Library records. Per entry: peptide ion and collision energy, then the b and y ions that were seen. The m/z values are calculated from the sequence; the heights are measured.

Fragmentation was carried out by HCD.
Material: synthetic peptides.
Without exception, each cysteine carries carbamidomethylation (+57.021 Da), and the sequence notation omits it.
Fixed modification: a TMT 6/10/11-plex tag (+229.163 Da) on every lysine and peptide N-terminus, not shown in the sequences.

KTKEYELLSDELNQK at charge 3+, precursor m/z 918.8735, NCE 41
376.276 87.0 y1;
504.334 39.0 y2;
523.370 11.0 b3++;
587.428 29.0 b1;
587.892 36.0 b4++;
618.377 54.0 y3;
669.423 24.0 b5++;
688.476 7.0 b2;
731.461 25.0 y4;
733.945 100.0 b6++;
790.487 34.0 b7++;
847.029 18.0 b8++;
860.504 20.0 y5;
948.058 40.0 b10++;
975.531 8.0 y6;
1012.580 12.0 b11++;
1062.563 21.0 y7;
1069.122 4.0 b12++;
1126.143 6.0 b13++;
1174.776 5.0 b4;
1175.647 12.0 y8;
1466.882 6.0 b6

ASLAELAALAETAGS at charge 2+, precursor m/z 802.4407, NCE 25
163.071 3.7 y2;
234.108 3.7 y3;
335.156 25.9 y4;
464.199 11.1 y5;
535.236 11.1 y6;
572.361 3.7 b4;
648.320 3.7 y7;
701.403 14.8 b5;
719.357 3.7 y8;
814.487 22.2 b6;
885.524 44.4 b7;
956.561 100.0 b8;
1069.646 66.7 b9;
1140.683 33.3 b10;
1269.725 22.2 b11

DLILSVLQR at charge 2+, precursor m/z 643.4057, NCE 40
175.119 100.0 y1;
303.178 10.0 y2;
345.197 87.0 b1;
416.262 16.0 y3;
458.281 70.0 b2;
571.365 64.0 b3;
684.449 40.0 b4;
715.446 37.0 y6;
771.481 53.0 b5;
828.530 23.0 y7;
870.550 25.0 b6;
941.614 53.0 y8;
983.634 15.0 b7

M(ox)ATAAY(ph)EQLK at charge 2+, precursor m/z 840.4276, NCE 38
376.276 100.0 y1;
377.206 24.0 b1;
448.243 12.0 b2;
489.360 33.0 y2;
549.290 9.0 b3;
617.418 21.0 y3;
620.328 8.0 b4;
691.365 7.0 b5;
746.461 19.0 y4;
989.491 9.0 y5;
1060.528 12.0 y6;
1131.565 16.0 y7;
1191.495 2.0 b8;
1232.613 5.0 y8;
1303.650 8.0 y9

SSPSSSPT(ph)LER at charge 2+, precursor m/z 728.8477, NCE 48
175.119 100.0 y1;
304.162 7.0 y2;
317.202 42.0 b1;
404.234 37.0 b2;
417.246 8.0 y3;
588.319 15.0 b4;
675.351 22.0 b5;
762.383 16.0 b6

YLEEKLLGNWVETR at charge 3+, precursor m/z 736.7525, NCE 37
175.119 34.0 y1;
276.167 100.0 y2;
393.234 25.5 b1;
405.209 6.4 y3;
504.278 4.3 y4;
506.318 12.8 b2;
561.334 28.7 b5++;
617.876 38.3 b6++;
635.360 19.2 b3;
674.418 35.1 b7++;
690.357 7.4 y5;
702.929 16.0 b8++;
722.927 20.2 y10++;
759.950 70.2 b9++;
764.403 14.9 b4;
787.449 22.3 y11++;
804.400 7.4 y6;
851.970 13.8 y12++;
852.990 43.6 b10++;
861.421 37.2 y7;
902.524 26.6 b11++;
908.512 31.9 y13++;
967.045 54.2 b12++;
974.505 23.4 y8;
1017.569 27.7 b13++;
1087.589 16.0 y9;
1121.661 2.1 b5;
1234.745 2.1 b6;
1347.829 1.1 b7;
1518.893 2.1 b9

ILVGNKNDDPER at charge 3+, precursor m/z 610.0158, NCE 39
175.119 45.0 y1;
304.162 1.0 y2;
343.254 17.0 b1;
401.214 100.0 y3;
456.338 14.0 b2;
516.241 8.0 y4;
542.368 2.0 b6++;
555.407 8.0 b3;
599.390 2.0 b7++;
612.428 3.0 b4;
637.320 2.0 y9++;
656.903 12.0 b8++;
686.855 2.0 y10++;
714.417 47.0 b9++;
726.471 2.0 b5;
743.397 4.0 y11++;
827.464 5.0 b11++

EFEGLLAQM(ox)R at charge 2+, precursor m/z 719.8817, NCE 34
175.119 66.7 y1;
359.213 83.3 b1;
506.281 16.7 b2;
635.324 50.0 b3;
692.345 50.0 b4;
804.440 16.7 y7;
805.429 100.0 b5;
918.513 66.7 b6;
989.551 50.0 b7;
1117.609 33.3 b8